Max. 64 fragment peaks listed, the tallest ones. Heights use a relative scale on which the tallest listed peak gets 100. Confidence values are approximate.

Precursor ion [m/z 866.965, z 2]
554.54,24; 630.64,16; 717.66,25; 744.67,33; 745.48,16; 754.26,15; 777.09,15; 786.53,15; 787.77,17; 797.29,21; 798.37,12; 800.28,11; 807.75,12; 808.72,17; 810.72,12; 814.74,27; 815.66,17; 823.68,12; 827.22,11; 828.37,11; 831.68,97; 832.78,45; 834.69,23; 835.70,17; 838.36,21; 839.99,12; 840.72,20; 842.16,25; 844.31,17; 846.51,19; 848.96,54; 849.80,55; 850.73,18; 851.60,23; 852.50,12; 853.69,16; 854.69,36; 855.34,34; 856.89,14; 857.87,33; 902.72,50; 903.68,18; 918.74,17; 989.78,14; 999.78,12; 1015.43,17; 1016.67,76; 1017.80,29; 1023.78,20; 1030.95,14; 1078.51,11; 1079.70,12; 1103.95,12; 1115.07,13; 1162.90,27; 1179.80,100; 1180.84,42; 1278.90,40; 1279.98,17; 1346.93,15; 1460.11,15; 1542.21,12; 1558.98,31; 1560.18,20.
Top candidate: ILEVVYNASNNELVR (confident)
Modified residues: none; Formula: C76H125N21O25; Theoretical neutral mass: 1731.9155 Da; Bond coverage: 11 of 14; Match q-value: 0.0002; Source protein: 40S ribosomal protein S8 (SELMODRAFT_101634, D8QYB4); Organism: Selaginella moellendorffii; Precursor neutral mass: 1731.915 Da; Order taken from the database: E3-V4, N11-E12, L13-V14
Peaks accounted for:
554.54: b5
630.64: y5
717.66: b6
744.67: y6
745.48: y6 isotope
754.26: y13^2+
810.72: y14^2+
831.68: y7
832.78: y7 isotope
857.87: precursor-H2O^2+
902.72: y8
903.68: y8 isotope
989.78: b9
1016.67: y9
1017.80: y9 isotope
1179.80: y10
1180.84: y10 isotope
1278.90: y11
1279.98: y11 isotope
1346.93: b12
1558.98: b14
1560.18: b14 isotope

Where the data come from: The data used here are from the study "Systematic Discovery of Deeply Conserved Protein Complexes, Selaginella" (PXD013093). The biological material was derived from Selaginella moellendorffii. Sample conditions: run type: fraction series; material: green tissue; extract: native protein extract, size exclusion chromatography; fraction: SEC fraction 04. Proteins were proteolysed with trypsin. Recorded on Orbitrap Fusion Lumos. Fragments were measured at unit resolution, so match them within 0.5 m/z.